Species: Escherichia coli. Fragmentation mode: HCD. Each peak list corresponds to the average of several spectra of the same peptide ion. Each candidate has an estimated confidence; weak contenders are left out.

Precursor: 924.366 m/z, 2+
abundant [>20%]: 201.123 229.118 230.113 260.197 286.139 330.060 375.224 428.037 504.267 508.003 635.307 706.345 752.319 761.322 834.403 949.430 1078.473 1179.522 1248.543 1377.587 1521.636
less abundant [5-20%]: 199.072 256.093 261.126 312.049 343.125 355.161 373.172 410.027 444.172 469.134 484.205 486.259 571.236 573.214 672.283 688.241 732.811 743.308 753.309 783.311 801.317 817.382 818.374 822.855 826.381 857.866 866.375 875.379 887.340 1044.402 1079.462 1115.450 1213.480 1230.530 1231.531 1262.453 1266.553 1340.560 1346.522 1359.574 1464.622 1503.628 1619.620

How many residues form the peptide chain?
16 amino acid residues.

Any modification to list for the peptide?
Reportable modification: yes; phosphorylation on S6.

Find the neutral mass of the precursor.
The expression (m/z − 1.00728) × 2 evaluates to 1846.717 Da.

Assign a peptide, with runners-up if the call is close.
DIGSES[Phospho]TEDQAMEDIK - fairly confident / DIGS[Phospho]ESTEDQAMEDIK - doubtful

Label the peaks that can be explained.
201.123: a2+ | 761.322: y14-H3PO4++ | 949.430: y8+ | 706.345: y6+ | 504.267: y4+ | 635.307: y5+ | 260.197: y2+ | 229.118: b2+ | 1078.473: y9+ | 375.224: y3+ | 1521.636: y14-H3PO4+ | 1179.522: y10+ | 834.403: y7+ | 1248.543: y11-H3PO4+ | 286.139: b3+ | 1377.587: y12-H3PO4+ | 1346.522: y11+ | 875.379: p-H3PO4++ | 484.205: b5-H2O+ | 732.811: y13-H3PO4++ | 1079.462: y9+ 13C | 373.172: b4+ | 355.161: b4-H2O+ | 1619.620: y14+ | 817.382: y7-NH3+ | 1115.450: b11-H3PO4+ | 1464.622: y13-H3PO4+ | 571.236: b6-H3PO4+ | 486.259: y4-H2O+ | 672.283: b7-H3PO4+ | 444.172: internal-EDQA | 818.374: y7-NH3+ 13C

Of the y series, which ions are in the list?
y2, y3, y4, y5, y6, y7, y8, y9, y10, y11 and y14.

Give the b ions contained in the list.
b2, b3 and b4.

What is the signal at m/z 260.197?
The ion y2+ gives the peak at m/z 260.197; it corresponds to the last 2 residues (IK), charge 1+.